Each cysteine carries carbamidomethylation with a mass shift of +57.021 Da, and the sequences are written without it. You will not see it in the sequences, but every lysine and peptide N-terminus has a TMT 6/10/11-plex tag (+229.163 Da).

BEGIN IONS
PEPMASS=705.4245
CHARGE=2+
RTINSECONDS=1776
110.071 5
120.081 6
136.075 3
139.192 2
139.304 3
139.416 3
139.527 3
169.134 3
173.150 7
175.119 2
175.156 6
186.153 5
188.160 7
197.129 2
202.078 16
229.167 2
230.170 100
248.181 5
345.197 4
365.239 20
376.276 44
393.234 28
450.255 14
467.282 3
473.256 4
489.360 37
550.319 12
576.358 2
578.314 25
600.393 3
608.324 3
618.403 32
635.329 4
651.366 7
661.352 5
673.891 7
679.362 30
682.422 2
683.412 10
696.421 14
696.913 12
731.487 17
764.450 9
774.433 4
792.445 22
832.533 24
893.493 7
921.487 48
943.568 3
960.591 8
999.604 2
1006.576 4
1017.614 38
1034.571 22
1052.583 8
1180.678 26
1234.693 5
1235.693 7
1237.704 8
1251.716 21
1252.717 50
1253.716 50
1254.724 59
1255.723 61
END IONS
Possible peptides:
1. YGQTIELK - leaning
2. YGQTLELK - doubtful
The sequence fits with Ile and with Leu.
Observed mass: 1408.834 Da
Peak assignments for the leading candidate: 136.075 = imm. Y, 230.170 = tag ion, 365.239 = a1, 376.276 = y1, 393.234 = b1, 450.255 = b2, 489.360 = y2, 550.319 = a3, 578.314 = b3, 600.393 = y3-H2O, 618.403 = y3, 651.366 = a4, 661.352 = b4-H2O, 679.362 = b4, 696.421 = prec-H2O²⁺, 696.913 = prec-NH3²⁺, 731.487 = y4, 764.450 = a5, 774.433 = b5-H2O, 792.445 = b5, 832.533 = y5, 893.493 = a6, 921.487 = b6, 943.568 = y6-NH3, 960.591 = y6, 999.604 = y7-H2O, 1006.576 = a7, 1017.614 = y7, 1034.571 = b7

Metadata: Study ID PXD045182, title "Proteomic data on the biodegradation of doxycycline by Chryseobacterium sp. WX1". The sample was taken from Chryseobacterium sp. P567. Experimental condition: strain: WX1; material: cells; time: 24 h; medium: doxycycline degradation medium. Proteolysis: trypsin. Acquired on Orbitrap Exploris 480 with HCD.